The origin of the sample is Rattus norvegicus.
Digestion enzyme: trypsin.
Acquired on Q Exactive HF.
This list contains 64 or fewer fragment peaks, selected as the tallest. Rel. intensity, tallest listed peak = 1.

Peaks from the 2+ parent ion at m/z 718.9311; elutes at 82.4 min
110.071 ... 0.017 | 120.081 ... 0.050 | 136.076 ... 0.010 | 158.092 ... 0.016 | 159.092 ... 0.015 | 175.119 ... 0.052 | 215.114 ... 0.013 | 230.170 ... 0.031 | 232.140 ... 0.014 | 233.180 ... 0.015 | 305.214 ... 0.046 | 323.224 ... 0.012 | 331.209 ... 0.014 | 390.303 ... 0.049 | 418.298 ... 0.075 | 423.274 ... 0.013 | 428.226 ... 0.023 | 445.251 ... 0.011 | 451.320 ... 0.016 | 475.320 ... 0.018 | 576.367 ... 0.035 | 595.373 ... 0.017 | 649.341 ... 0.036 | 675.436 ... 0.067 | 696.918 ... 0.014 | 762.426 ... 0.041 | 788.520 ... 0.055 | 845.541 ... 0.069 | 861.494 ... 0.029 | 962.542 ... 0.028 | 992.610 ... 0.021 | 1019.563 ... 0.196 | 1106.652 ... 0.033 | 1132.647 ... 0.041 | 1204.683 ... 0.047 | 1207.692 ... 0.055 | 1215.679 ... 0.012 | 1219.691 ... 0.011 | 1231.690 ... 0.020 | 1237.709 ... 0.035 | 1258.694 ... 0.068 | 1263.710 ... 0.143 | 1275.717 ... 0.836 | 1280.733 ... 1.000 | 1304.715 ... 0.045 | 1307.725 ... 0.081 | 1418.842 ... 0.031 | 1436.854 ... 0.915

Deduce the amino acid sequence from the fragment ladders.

The precursor has m/z 718.9311 and charge 2+, which gives a neutral mass of 1435.848 Da.

y-ion ladder, read starting at the C-terminus, from H2O plus a proton (19.018):
y1 175.119: +156.101 = R
y2 232.140: +57.021 = G
y3 331.209: +99.069 = V
y4 445.251: +114.042 = N
y6 649.341: +204.090 = possibly F + G
y7 762.426: +113.085 = L/I
y8 861.494: +99.068 = V
y9 962.542: +101.048 = T
y10 1019.563: +57.021 = G
What remains between the final y ion and the whole peptide (MH+)? 417.29 = L/I with the terminal +304.21

The b series is read from the N-terminus and starts from a proton (1.007):
b1 418.298: +417.291 = L/I with the terminal +304.21
b2 475.320: +57.022 = G
b3 576.367: +101.047 = T
b4 675.436: +99.069 = V
b5 788.520: +113.084 = L/I
b6 845.541: +57.021 = G
b7 992.610: +147.069 = F
b8 1106.652: +114.042 = N
Beyond the last b ion, up to the whole peptide (MH+, less water): 312.19 = maybe R + R

Peptide match (+304.21)-IGTVLGFNVGR; calc. mass 1435.847 Da. The ladders do not distinguish L from I.

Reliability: 99%
Peak identities: y(1) at 175.119, y(2) at 232.140, y(3) at 331.209, y(4) at 445.251, y(6) at 649.341, y(7) at 762.426, y(8) at 861.494, y(9) at 962.542, y(10) at 1019.563, b(1) at 418.298, b(2) at 475.320, b(3) at 576.367, b(4) at 675.436, b(5) at 788.520, b(6) at 845.541, b(7) at 992.610, b(8) at 1106.652, y(1)-17 at 158.092, y(2)-17 at 215.114, y(4)-17 at 428.226, a(1) at 390.303, precursor at 1436.854, immonium F at 120.081, cleaved tag at 305.214